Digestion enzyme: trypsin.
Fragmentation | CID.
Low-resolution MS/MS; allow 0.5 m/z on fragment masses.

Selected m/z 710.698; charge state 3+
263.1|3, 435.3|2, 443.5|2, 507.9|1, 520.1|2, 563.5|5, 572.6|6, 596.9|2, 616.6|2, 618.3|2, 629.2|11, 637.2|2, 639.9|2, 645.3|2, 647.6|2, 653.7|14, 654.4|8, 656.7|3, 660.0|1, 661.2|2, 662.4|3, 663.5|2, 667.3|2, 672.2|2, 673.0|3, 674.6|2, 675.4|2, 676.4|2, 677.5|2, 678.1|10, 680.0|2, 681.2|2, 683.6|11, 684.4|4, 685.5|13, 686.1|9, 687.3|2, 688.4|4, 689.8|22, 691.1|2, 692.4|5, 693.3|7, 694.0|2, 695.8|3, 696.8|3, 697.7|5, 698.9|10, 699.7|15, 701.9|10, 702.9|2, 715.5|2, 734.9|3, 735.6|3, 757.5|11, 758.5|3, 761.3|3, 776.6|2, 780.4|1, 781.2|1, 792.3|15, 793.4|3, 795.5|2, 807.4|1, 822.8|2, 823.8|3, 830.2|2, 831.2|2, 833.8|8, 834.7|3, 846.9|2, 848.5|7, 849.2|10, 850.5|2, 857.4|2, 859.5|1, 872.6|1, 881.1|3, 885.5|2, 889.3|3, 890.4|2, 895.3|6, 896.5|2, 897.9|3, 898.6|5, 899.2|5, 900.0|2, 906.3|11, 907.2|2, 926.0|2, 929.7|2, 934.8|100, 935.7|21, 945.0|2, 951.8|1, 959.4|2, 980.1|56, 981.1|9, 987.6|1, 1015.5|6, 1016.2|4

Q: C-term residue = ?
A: Arginine (R).

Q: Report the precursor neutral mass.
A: 2129.072 Da; that is (m/z − 1.00728) times 3.

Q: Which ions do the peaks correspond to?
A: 757.5 y7 | 885.5 y8 | 629.2 y11++ | 685.5 y12++ | 734.9 y13++ | 792.3 y14++ | 848.5 y15++ | 906.3 y16++ | 934.8 y17++ | 263.1 b2 | 761.3 b7 | 758.5 y7 isotope

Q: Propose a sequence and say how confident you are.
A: DM(ox)GDLNVIIEEKPGSEIVR - 99%

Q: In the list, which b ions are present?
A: b2 and b7.

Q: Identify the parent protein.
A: Deleted in malignant brain tumors 1 protein (A0A8W8NNA0), residues 2396 to 2414.